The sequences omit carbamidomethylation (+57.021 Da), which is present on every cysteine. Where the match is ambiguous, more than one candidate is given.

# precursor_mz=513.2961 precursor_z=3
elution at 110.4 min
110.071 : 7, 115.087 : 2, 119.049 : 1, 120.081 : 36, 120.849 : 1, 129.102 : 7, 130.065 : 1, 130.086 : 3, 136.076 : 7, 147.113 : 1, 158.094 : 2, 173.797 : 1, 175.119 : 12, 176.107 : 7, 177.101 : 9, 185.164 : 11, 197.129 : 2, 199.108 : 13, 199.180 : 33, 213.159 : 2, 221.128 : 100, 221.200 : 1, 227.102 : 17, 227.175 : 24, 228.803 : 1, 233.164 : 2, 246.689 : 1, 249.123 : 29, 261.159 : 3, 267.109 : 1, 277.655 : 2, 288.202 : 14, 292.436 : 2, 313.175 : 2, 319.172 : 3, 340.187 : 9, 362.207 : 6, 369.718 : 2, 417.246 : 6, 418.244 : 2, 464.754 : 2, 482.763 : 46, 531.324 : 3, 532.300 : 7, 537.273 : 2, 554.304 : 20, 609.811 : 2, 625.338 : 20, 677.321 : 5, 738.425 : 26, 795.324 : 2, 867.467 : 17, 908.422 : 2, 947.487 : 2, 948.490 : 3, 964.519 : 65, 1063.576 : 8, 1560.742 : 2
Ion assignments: 175.12 (y1 +R); 288.20 (y2 +L); 417.25 (y3 +E); 554.30 (y4 +H); 277.66 (y4++); 625.34 (y5 +A); 313.18 (y5++); 738.43 (y6 +L); 369.72 (y6++); 867.47 (y7 +E); 964.52 (y8 +P); 482.76 (y8++); 532.30 (y9++ +V); 249.12 (b2 +TF); 362.21 (b3 +L); 158.09 (y1-NH3); 537.27 (y4-NH3); 947.49 (y8-NH3); 221.13 (a2); 185.16 (IV-CO internal); 197.13 (VP internal); 199.11 (PE-CO internal); 199.18 (LI-CO internal); 213.16 (IV internal); 227.10 (PE internal); 227.18 (LI internal); 233.16 (FL-CO internal); 261.16 (FL internal); 267.11 (HE internal); 340.19 (PEL internal); 677.32 (PELAHE internal); 110.07 (Imm-H); 120.08 (Imm-F)
Putative peptide: TFLIVPELAHELR
Probability correct: 0.99
PTMs: none
Theoretical neutral mass: 1536.8664 Da
Intensity explained: 88%
Bond coverage: 11 of 12
Taxon: Mytilus edulis
Measured neutral mass: 1536.866 Da
Residues whose order the peaks leave open: T1-F2

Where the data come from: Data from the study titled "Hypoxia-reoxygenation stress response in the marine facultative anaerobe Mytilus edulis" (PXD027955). Biological source: Mytilus edulis. Experimental condition: material: digestive gland mitochondria; extract: phosphoprotein enrichment; treatment: hypoxia-reoxygenation (10 min anoxia, 15 min reoxygenation). Digestion protease: trypsin. MS/MS acquired on Q Exactive.